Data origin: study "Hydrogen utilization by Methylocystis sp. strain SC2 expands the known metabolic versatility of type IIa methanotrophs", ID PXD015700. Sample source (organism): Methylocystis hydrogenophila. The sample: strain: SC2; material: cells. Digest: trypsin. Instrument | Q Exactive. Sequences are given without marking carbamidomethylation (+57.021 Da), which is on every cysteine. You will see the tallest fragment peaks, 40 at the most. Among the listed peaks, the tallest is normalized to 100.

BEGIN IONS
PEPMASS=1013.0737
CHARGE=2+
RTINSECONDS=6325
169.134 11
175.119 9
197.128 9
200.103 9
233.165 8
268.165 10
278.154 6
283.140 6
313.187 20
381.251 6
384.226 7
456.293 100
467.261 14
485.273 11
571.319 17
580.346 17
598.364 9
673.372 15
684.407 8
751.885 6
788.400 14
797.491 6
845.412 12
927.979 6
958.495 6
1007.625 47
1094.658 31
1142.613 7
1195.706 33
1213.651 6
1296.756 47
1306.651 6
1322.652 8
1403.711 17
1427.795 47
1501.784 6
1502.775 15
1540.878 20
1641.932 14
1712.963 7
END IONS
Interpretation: LAQATLMTTSPLLIDPALR, 99%
Monoisotopic mass: 2024.1340 Da | Error: -0.6 ppm | Matched intensity: 71% | Backbone bonds with an ion: 13 of 18 | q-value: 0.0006 | Protein: Histidinol-phosphatase (hisN, A0ABX6ELN9) | Position in protein: 163-181 | Residues the ladder does not order: L1-Q3, P11-L12, P16-L18
Peaks accounted for: y1 at 175.119, y4 at 456.293, y5 at 571.319, y6 at 684.407, y7 at 797.491, y9 at 1007.625, y10 at 1094.658, y11 at 1195.706, y12 at 1296.756, y13 at 1427.795, y14 at 1540.878, y15 at 1641.932, y16 at 1712.963, b3 at 313.187, b4 at 384.226, b5 at 485.273, b5-H2O at 467.261, b6-H2O at 580.346, AQ internal at 200.103